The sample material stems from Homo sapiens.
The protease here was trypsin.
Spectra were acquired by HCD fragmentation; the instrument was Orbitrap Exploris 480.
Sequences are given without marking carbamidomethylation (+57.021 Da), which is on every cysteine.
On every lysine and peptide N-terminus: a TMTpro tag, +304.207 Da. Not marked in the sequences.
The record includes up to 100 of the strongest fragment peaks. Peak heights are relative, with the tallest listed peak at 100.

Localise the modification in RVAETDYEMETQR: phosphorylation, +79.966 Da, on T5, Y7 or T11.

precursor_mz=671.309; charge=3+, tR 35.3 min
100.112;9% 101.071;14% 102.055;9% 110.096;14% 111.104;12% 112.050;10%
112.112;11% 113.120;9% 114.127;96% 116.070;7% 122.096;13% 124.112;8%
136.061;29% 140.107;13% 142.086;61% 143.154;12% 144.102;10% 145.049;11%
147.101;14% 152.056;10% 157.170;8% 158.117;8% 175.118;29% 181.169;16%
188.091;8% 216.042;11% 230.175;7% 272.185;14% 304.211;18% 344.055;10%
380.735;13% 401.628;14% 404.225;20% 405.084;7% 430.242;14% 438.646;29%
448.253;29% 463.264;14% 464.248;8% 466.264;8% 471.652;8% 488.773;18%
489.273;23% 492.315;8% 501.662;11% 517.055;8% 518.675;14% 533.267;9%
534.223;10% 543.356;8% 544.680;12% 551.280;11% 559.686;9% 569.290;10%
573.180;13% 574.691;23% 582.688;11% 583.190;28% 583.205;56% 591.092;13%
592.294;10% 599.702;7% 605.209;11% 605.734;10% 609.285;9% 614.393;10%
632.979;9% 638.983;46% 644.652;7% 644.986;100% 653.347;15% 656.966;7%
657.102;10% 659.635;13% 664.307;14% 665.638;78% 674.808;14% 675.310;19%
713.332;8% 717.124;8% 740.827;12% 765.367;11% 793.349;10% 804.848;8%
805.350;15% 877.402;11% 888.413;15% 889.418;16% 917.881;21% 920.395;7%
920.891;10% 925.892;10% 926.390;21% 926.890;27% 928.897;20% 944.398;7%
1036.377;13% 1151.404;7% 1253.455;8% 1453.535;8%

Modification site Y7, peptide RVAETDY(ph)EMETQR. Judged by b6²⁺ at 488.773, y7 at 1036.377 and y8 at 1151.404, the fit is to Y7 and not to T5. Y7 fits y3 at 404.225, y5 at 664.307 and b8²⁺ at 674.808; the alternative, T11, fails to.

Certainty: 99%
Matched peaks:
665.638 p-NH3³⁺
175.118 y1
404.225 y3
675.310 b8²⁺ 13C
488.773 b6²⁺
272.185 b2-NH3²⁺
664.307 y5
674.808 b8²⁺
101.071 immonium Q
380.735 b4²⁺
1036.377 y7
216.042 immonium Y(ph)
793.349 y6
614.393 b3-NH3
533.267 y4
102.055 immonium E
543.356 b2-NH3
804.848 b10²⁺
1151.404 y8